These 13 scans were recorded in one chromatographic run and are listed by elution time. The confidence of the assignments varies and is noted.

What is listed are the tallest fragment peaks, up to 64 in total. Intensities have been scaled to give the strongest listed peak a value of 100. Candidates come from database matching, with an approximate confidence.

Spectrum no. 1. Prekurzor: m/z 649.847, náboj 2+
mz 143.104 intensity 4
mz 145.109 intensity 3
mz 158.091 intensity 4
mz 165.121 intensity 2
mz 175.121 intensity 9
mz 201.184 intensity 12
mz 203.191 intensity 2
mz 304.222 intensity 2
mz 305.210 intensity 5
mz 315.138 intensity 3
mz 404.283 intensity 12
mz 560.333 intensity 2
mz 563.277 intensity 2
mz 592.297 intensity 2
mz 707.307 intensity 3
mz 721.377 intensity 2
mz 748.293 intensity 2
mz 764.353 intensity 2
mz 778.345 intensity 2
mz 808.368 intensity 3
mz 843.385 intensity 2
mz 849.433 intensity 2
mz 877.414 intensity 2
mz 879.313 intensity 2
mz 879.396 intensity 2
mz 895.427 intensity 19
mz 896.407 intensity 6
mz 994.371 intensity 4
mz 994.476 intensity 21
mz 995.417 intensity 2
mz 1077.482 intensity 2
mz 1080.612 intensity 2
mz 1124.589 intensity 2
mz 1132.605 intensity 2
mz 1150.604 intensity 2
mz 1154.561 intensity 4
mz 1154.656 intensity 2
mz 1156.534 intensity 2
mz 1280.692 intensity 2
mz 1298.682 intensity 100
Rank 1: (itraq8)-VSSASSTAER
Match probability: 90%
Protein: Afadin (AFDN, P55196)
Location: 560-569
Neutral mass: 1297.679 Da
Ion assignments:
175.12  y(1)
563.28  y(5)
808.37  y(8)
895.43  y(9)
404.28  b(1)
1124.59  b(9)
158.09  y(1)-NH3
877.41  y(9)-H2O
560.33  b(3)-H2O

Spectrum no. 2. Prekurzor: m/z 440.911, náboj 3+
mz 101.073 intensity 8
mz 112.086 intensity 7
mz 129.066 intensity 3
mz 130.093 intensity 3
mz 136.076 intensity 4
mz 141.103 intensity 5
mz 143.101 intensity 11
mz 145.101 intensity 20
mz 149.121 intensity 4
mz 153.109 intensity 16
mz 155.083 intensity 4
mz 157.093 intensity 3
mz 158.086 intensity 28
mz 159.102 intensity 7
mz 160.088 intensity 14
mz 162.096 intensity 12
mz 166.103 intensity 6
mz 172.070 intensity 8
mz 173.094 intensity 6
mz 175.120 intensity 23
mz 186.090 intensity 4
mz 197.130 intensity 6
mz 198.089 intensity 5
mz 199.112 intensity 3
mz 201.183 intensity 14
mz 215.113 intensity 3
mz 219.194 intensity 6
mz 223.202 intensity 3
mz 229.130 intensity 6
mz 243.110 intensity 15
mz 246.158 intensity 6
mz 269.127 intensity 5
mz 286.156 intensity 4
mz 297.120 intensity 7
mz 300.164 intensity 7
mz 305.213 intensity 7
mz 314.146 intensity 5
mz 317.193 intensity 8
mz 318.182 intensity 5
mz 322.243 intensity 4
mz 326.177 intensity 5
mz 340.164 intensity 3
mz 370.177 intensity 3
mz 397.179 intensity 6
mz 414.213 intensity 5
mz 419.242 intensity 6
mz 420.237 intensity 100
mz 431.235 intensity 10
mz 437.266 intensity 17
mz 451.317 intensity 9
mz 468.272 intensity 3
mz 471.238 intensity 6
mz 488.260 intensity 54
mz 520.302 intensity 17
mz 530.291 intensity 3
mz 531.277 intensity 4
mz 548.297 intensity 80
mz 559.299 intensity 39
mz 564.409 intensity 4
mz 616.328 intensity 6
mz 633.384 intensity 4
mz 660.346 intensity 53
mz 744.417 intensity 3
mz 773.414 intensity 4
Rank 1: (itraq8)-DQITAGNAAR
Match probability: 99%
Protein: Bifunctional phosphoribosylaminoimidazole carboxylase/phosphoribosylaminoimidazole succinocarboxamide synthetase (PAICS, P22234)
Location: 37-46
Neutral mass: 1319.711 Da
Ion assignments:
175.12  y(1)
246.16  y(2)
317.19  y(3)
159.10  y(3)^2+
431.24  y(4)
488.26  y(5)
559.30  y(6)
660.35  y(7)
773.41  y(8)
420.24  b(1)
548.30  b(2)
229.13  y(2)-NH3
300.16  y(3)-NH3
414.21  y(4)-NH3
471.24  y(5)-NH3
530.29  b(2)-H2O
531.28  b(2)-NH3
744.42  b(4)-H2O
520.30  a(2)
633.38  a(3)
129.07  int. AG
155.08  int. TA-H2O
173.09  int. TA
186.09  int. NA
243.11  int. AGN
314.15  int. AGNA
112.09  R-NH3 immonium
305.21  intact tag

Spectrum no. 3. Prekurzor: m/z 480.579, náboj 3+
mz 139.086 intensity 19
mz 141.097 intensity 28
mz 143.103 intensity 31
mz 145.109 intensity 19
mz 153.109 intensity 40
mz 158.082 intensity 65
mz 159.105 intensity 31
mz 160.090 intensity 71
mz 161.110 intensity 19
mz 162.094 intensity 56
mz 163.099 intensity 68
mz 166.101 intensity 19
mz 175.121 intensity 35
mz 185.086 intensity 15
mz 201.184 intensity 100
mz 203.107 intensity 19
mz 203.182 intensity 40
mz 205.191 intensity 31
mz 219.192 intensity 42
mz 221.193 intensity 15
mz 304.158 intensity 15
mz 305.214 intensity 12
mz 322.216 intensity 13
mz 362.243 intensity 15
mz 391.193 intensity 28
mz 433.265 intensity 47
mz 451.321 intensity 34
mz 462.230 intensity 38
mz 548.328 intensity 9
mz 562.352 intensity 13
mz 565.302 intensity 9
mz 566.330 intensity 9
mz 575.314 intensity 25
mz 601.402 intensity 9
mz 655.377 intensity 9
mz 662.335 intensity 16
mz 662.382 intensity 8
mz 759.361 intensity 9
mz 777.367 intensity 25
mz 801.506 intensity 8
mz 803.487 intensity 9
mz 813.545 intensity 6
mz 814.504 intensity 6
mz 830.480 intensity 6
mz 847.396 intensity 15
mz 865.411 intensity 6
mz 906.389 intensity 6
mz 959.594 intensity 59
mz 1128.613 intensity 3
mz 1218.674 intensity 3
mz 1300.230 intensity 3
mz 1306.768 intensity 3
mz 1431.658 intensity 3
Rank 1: (itraq8)-QTEDSLASER
Match probability: 99%
Protein: Kinectin (KTN1, Q86UP2)
Location: 618-627
Neutral mass: 1438.715 Da
Ion assignments:
175.12  y(1)
304.16  y(2)
391.19  y(3)
462.23  y(4)
575.31  y(5)
662.34  y(6)
777.37  y(7)
433.27  b(1)
865.41  b(5)
759.36  y(7)-H2O
847.40  b(5)-H2O

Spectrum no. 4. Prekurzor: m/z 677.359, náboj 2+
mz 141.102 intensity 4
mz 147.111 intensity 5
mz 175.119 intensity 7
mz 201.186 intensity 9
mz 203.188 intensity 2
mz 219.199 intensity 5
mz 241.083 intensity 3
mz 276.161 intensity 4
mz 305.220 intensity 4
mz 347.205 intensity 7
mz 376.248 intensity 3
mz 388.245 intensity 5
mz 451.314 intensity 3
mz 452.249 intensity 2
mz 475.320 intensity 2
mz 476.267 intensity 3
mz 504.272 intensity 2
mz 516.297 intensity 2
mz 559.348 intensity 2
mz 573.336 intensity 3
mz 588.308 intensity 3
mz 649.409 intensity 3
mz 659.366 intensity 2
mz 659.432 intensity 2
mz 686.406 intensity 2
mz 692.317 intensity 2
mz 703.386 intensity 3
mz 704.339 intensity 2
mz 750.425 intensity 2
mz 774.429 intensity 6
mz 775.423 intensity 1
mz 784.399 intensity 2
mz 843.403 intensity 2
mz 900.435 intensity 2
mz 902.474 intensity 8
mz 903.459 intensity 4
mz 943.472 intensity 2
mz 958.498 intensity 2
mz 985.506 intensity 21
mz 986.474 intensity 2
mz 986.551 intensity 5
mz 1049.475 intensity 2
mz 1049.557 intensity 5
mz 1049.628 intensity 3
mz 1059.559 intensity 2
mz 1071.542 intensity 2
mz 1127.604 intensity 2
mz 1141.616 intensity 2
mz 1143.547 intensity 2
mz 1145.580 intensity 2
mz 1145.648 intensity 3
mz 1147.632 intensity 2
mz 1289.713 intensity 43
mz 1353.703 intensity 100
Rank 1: (itraq8)-M(ox)QAVQEATR
Match probability: 90%
Protein: Plectin (PLEC, Q15149)
Location: 2453-2461
Neutral mass: 1352.703 Da
Ion assignments:
175.12  y(1)
276.16  y(2)
347.21  y(3)
703.39  y(6)
902.47  y(8)
452.25  b(1)
750.43  b(4)

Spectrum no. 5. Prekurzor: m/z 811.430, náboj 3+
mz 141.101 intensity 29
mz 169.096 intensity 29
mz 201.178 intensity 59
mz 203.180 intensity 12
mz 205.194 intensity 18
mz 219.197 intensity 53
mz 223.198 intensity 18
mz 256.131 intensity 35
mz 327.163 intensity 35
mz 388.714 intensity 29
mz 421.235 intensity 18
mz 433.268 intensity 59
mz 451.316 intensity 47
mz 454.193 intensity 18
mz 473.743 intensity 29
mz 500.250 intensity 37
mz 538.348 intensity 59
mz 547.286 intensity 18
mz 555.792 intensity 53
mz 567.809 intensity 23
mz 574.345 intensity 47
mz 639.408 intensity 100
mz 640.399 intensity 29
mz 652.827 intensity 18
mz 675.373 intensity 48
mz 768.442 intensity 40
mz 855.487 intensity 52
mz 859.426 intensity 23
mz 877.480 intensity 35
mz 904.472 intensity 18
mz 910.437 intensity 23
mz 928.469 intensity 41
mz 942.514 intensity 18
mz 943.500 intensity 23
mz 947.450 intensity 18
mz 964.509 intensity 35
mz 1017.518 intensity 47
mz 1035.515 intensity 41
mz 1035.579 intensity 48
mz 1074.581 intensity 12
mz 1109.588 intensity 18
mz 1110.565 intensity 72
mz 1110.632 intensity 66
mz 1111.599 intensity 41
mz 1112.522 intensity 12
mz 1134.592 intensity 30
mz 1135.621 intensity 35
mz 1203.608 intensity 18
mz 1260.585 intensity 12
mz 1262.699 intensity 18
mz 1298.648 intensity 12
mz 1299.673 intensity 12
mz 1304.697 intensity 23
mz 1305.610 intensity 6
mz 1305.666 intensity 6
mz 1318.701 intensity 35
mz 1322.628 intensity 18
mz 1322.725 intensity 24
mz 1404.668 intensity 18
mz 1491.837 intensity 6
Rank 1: (itraq8)-QNQTTSAVSTPASSETSK(itraq8)
Match probability: 99%
Protein: E3 SUMO-protein ligase RanBP2 (RANBP2, P49792)
Neutral mass: 2431.268 Da
Ion assignments:
451.32  y(1)
538.35  y(2)
639.41  y(3)
768.44  y(4)
855.49  y(5)
942.51  y(6)
555.79  y(8)^2+
943.50  y(16)^2+
433.27  b(1)
675.37  b(3)
877.48  b(5)
964.51  b(6)
1134.59  b(8)
547.29  y(8)-NH3^2+
1017.52  b(7)-H2O
1203.61  b(9)-H2O
1304.70  b(10)-H2O
1305.67  b(10)-NH3
256.13  int. PAS

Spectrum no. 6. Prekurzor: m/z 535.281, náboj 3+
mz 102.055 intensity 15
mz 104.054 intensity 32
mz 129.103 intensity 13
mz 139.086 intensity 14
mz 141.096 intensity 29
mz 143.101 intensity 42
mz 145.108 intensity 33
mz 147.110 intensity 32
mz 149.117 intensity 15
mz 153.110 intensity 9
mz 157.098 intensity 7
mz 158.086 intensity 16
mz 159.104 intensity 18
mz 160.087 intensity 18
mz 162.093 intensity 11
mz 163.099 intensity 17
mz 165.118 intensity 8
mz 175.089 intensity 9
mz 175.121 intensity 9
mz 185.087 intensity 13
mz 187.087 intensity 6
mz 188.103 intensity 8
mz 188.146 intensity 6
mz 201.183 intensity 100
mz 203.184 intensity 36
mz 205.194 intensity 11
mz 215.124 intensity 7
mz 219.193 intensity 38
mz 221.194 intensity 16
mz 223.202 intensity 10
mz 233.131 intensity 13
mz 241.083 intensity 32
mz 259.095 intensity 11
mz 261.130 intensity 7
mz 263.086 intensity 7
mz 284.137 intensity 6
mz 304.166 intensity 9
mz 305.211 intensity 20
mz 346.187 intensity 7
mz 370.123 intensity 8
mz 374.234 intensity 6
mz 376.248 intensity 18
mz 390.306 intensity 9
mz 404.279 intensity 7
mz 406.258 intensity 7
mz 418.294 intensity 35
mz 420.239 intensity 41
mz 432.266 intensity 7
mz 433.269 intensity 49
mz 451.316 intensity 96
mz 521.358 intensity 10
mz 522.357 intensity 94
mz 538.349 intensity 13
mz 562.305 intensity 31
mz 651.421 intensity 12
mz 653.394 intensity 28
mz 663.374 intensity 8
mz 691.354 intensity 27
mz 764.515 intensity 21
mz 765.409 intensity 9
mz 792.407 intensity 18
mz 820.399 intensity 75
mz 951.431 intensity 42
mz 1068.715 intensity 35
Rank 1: (itraq8)-QEEEMMAK(itraq8)
Match probability: 99%
Protein: Myosin-9 (MYH9, P35579)
Location: 843-850
Neutral mass: 1602.821 Da
Ion assignments:
451.32  y(1)
522.36  y(2)
653.39  y(3)
433.27  b(1)
562.31  b(2)
691.35  b(3)
820.40  b(4)
951.43  b(5)
792.41  a(4)
102.06  E immonium
104.05  M immonium
305.21  intact tag

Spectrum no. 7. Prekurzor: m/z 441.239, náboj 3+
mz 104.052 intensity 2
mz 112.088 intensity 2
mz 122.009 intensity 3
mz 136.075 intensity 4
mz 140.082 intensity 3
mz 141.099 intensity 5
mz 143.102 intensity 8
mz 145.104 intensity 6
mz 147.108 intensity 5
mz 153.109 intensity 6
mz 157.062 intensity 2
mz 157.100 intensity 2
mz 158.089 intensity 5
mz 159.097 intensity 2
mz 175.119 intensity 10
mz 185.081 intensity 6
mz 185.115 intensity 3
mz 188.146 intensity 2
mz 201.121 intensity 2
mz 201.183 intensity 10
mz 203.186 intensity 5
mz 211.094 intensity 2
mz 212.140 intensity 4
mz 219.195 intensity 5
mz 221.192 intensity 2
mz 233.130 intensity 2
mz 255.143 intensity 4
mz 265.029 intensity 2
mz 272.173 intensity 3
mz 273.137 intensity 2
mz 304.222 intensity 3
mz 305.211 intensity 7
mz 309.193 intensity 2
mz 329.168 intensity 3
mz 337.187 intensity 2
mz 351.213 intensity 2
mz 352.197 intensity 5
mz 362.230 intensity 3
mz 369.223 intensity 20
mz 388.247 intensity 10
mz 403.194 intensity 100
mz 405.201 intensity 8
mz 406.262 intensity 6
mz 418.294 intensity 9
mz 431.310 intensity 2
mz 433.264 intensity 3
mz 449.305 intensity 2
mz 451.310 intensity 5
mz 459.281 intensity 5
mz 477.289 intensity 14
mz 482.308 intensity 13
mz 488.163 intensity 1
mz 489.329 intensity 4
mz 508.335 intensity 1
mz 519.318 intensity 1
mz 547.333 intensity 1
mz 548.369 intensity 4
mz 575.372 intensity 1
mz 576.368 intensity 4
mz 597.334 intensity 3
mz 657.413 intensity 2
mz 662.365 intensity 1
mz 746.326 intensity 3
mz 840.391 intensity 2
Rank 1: (itraq8)-TAVC(mmts)DIPPR
Match probability: 90%
Neutral mass: 1320.695 Da
Ion assignments:
175.12  y(1)
272.17  y(2)
369.22  y(3)
185.12  y(3)^2+
482.31  y(4)
597.33  y(5)
746.33  y(6)
406.26  b(1)
477.29  b(2)
576.37  b(3)
840.39  b(5)
255.14  y(2)-NH3
351.21  y(3)-H2O
352.20  y(3)-NH3
459.28  b(2)-H2O
449.31  a(2)
548.37  a(3)
112.09  R-NH3 immonium
305.21  intact tag

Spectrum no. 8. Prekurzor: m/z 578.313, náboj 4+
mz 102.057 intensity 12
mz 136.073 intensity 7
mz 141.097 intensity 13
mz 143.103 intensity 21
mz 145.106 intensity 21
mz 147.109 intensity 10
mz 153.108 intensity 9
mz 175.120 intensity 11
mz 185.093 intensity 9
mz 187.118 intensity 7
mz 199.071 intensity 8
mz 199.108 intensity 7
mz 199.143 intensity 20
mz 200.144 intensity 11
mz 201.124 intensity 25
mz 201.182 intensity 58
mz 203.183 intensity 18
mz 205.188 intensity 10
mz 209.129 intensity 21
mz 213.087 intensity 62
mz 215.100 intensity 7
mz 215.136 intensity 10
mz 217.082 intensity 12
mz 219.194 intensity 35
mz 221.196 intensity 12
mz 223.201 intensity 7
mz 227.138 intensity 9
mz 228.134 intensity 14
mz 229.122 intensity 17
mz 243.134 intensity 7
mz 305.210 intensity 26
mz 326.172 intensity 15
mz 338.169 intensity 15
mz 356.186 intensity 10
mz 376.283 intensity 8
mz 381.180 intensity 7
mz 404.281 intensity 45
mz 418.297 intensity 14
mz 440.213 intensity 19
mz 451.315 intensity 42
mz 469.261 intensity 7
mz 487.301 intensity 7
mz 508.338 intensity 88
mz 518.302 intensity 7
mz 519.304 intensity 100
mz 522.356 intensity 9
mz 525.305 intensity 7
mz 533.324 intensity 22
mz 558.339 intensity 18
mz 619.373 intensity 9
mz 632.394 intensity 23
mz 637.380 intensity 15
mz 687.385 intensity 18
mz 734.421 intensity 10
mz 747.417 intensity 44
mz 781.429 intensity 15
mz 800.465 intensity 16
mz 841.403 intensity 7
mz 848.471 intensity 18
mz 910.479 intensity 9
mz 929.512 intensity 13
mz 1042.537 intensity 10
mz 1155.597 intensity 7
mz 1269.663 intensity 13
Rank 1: (itraq8)-VDIDTPDINIEGSEGK(itraq8)
Match probability: 99%
Protein: Neuroblast differentiation-associated protein AHNAK (AHNAK, Q09666)
Location: 3712-3727
Neutral mass: 2309.223 Da
Ion assignments:
451.32  y(1)
508.34  y(2)
637.38  y(3)
781.43  y(5)
910.48  y(6)
404.28  b(1)
519.30  b(2)
632.39  b(3)
747.42  b(4)
848.47  b(5)
619.37  y(3)-H2O
1042.54  b(7)-H2O
1155.60  b(8)-H2O
1269.66  b(9)-H2O
376.28  a(1)
326.17  int. PDI
440.21  int. PDIN
305.21  intact tag

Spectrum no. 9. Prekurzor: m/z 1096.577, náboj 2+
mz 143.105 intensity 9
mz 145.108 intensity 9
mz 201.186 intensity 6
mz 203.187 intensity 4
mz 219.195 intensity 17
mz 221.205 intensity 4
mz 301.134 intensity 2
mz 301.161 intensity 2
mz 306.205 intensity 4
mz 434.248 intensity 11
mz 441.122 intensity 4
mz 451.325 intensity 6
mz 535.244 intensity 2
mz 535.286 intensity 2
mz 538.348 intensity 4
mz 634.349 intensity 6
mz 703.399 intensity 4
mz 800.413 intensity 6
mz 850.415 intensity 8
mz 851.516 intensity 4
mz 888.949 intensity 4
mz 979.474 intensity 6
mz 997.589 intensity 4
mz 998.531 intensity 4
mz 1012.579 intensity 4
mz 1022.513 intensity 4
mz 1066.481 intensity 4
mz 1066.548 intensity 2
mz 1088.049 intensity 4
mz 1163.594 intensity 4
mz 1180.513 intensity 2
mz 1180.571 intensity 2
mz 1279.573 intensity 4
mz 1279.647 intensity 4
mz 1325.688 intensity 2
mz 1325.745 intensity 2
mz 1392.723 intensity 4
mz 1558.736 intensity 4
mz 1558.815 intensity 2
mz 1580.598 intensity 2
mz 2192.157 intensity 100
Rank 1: (itraq8)-ETVSEESNVLC(mmts)LSK(itraq8)
Match probability: 99%
Protein: Elongation factor 2 (EEF2, P13639)
Location: 581-594
Neutral mass: 2191.139 Da
Ion assignments:
451.33  y(1)
538.35  y(2)
1012.58  y(6)
434.25  b(1)
979.47  b(6)
1180.57  b(8)
1279.65  b(9)
1392.72  b(10)
1325.69  y(9)-NH3
703.40  b(4)-H2O
1088.05  p-NH3^2+

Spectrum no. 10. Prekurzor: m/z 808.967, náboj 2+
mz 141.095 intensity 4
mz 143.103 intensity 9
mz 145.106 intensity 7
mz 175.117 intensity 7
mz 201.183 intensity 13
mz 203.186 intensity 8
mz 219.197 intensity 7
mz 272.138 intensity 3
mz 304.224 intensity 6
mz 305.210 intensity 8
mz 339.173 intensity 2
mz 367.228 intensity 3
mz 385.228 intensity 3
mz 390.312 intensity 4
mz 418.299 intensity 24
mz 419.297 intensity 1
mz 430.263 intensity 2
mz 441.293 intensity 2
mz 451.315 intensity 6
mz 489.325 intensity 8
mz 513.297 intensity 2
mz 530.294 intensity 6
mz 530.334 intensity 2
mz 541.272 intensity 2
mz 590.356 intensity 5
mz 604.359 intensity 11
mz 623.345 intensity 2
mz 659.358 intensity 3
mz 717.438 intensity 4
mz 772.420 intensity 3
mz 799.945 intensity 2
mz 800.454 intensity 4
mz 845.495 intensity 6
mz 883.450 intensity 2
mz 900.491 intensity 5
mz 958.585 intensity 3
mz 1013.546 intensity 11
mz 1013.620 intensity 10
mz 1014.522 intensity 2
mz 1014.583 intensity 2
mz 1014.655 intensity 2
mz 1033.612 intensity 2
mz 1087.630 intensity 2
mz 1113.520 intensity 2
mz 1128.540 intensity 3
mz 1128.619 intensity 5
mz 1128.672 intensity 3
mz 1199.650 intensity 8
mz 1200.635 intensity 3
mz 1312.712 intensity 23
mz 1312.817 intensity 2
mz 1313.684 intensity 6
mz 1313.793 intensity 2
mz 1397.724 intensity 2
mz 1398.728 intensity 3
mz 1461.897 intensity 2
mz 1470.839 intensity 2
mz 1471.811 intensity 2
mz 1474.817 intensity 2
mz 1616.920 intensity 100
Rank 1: (itraq8)-LADIQIEQLNR
Match probability: 99%
Protein: Prefoldin subunit 1 (PFDN1, O60925)
Location: 29-39
Neutral mass: 1615.919 Da
Ion assignments:
175.12  y(1)
659.36  y(5)
772.42  y(6)
900.49  y(7)
1128.62  y(9)
1199.65  y(10)
418.30  b(1)
489.33  b(2)
604.36  b(3)
717.44  b(4)
845.50  b(5)
958.59  b(6)
1087.63  b(7)
272.14  y(2)-NH3
883.45  y(7)-NH3
800.45  p-NH3^2+
1616.92  p
305.21  intact tag

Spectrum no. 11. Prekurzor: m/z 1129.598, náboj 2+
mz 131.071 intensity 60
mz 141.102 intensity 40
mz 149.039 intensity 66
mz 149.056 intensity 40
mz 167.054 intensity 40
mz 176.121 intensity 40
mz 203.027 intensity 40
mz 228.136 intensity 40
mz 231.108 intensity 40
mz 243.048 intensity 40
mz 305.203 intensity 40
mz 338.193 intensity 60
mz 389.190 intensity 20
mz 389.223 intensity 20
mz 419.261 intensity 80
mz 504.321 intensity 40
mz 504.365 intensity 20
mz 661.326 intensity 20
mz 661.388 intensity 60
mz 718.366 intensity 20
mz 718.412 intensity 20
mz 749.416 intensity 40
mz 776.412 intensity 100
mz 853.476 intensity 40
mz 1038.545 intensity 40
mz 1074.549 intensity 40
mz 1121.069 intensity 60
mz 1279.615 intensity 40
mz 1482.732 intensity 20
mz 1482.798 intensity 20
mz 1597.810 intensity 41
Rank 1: (itraq8)-NLEGYVGFANLPNQVYR
Match probability: 90%
Protein: Septin-7 (SEPTIN7, Q16181)
Location: 26-42
Neutral mass: 2257.181 Da
Ion assignments:
776.41  y(6)
1597.81  y(14)
419.26  b(1)
661.39  b(3)
718.41  b(4)
1482.80  b(11)

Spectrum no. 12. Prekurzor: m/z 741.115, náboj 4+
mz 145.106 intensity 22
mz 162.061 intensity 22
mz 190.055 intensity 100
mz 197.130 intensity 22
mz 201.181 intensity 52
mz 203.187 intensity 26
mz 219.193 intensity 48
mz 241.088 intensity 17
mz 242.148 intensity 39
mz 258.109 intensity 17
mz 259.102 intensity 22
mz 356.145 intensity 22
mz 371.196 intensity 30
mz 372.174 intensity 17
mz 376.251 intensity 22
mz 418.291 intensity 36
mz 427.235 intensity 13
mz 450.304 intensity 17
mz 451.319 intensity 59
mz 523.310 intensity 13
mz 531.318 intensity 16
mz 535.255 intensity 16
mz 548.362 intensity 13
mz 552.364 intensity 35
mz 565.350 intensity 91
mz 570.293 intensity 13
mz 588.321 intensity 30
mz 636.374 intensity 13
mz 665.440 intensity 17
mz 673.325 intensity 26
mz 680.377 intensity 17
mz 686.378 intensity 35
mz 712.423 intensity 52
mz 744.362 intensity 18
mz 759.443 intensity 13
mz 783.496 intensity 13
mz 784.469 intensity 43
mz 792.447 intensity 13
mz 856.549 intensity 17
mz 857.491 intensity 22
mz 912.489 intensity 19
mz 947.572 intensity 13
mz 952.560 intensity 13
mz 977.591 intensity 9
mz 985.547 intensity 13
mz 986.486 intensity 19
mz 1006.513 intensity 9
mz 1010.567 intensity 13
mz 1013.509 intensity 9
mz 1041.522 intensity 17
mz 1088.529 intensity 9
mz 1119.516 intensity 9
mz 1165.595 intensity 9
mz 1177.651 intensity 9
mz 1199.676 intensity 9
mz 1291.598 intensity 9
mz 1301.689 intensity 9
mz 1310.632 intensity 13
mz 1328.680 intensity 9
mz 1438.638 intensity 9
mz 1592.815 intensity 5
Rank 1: (ac)-M(ox)ENSTTTISREELEELQEAFNK(itraq8)
Match probability: 60%
Neutral mass: 2960.431 Da
Ion assignments:
451.32  y(1)
565.35  y(2)
712.42  y(3)
912.49  y(5)
1013.51  y(14)^2+
190.06  b(1)
162.06  a(1)
372.17  int. EEL

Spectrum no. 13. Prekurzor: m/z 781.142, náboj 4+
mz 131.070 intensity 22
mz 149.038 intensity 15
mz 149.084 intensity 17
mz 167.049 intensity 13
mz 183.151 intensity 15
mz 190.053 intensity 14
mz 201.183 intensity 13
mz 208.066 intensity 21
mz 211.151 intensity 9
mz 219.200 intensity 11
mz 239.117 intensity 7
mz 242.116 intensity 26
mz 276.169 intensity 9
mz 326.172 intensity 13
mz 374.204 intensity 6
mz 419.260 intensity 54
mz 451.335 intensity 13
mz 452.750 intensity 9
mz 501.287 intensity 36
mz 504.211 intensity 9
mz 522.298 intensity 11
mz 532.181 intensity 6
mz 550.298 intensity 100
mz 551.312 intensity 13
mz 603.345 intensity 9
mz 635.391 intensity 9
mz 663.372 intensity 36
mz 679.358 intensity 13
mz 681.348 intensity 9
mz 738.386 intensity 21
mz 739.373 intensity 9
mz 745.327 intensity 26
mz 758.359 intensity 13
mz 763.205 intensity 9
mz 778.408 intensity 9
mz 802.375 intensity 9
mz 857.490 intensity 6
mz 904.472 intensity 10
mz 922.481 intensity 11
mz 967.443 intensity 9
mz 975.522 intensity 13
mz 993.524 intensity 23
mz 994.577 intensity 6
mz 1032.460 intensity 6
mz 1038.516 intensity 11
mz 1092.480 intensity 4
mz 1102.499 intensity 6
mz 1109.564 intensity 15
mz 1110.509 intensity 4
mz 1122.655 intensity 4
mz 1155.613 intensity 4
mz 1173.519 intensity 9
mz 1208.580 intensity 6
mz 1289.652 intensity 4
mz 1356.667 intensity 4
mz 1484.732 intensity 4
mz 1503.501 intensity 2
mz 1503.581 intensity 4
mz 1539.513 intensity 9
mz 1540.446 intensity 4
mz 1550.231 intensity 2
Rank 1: (itraq8)-NMITGTAPLDGC(mmts)ILVVAANDGPM(ox)PQTR
Match probability: 90%
Protein: Elongation factor Tu, mitochondrial (TUFM, P49411)
Location: 139-165
Neutral mass: 3120.539 Da
Ion assignments:
276.17  y(2)
501.29  y(4)
802.38  y(7)
1102.50  y(10)
1173.52  y(11)
1484.73  y(14)
419.26  b(1)
550.30  b(2)
663.37  b(3)
922.48  b(6)
993.52  b(7)
738.39  y(7)-CH4SO
904.47  b(6)-H2O
975.52  b(7)-H2O
522.30  a(2)
635.39  a(3)
532.18  int. PLDGC(mmts)

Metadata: Sample source (organism): Homo sapiens. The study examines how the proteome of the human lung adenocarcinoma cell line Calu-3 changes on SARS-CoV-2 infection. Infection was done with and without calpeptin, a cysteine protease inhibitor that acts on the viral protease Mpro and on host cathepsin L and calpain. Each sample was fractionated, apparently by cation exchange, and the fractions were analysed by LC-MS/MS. Recorded for this sample: strain: Calu-3; material: cells. The digesting enzyme was trypsin. Acquisition was done on TripleTOF 5600.